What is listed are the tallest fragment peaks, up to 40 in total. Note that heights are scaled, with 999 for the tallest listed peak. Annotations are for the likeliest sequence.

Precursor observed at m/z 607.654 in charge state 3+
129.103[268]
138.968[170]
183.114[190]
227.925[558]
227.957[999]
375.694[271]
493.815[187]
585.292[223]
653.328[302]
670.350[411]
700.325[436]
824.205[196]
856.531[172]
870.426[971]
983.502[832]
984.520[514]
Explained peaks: 870.426: y7+, 983.502: y8+, 700.325: y5+, 670.350: b6+, 653.328: b6-NH3+, 375.694: b7-NH3++, 585.292: y4+
Putative IDs: {"QVKEANPALGIDC[Carbamidomethyl]LHR": 0.90}
Mods: carbamidomethylation on C13
Elemental formula: C77H129N25O24S
Share of listed intensity explained: 51%
Cleavages seen: 5 of 15
Precursor neutral mass: 1819.940 Da
Residues the ladder does not order: Q1-N6, P7-A8, G10-I11, C13-R16

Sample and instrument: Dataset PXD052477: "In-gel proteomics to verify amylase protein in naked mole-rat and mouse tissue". The study's record names Mus musculus and Heterocephalus glaber. The protease here was trypsin. Peptides were fragmented with HCD and the spectra were recorded on Orbitrap Exploris 480.